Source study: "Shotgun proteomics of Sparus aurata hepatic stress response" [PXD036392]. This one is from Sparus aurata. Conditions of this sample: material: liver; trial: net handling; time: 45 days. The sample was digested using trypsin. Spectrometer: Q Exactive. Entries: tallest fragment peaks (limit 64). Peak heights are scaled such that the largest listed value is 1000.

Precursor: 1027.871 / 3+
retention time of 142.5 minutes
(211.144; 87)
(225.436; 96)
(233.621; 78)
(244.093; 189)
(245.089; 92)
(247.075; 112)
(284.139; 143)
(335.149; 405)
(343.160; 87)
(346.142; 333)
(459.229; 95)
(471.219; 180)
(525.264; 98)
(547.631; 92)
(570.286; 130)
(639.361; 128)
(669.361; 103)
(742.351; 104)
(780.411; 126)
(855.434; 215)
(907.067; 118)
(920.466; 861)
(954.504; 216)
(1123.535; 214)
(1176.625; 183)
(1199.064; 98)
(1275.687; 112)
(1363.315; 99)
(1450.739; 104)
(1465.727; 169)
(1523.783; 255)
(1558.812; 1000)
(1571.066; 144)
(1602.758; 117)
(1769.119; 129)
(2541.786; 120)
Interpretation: GVQDAVVGEGTHFLIPWVQKPIIFDC[Carbamidomethyl]R
Certainty: 90%
PTMs: carbamidomethylation on C26; Formula: C142H217N37O38S; Explained intensity: 57%; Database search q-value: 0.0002; Precursor neutral mass: 3080.591 Da; Order taken from the database: G1-A5, G8-I15, P16-W17, Q19-K20, P21-D25, C26-R27
Labelled peaks: 1558.812 = y12 | 920.466 = y7 | 335.149 = y2 | 1523.783 = b15 | 244.093 = int(QD) | 1176.625 = y9 | 471.219 = b5 | 284.139 = int(PW) | 570.286 = b6 | 639.361 = int(PWVQK) | 1275.687 = y10 | 669.361 = b7 | 343.160 = int(VQD) | 211.144 = int(IP)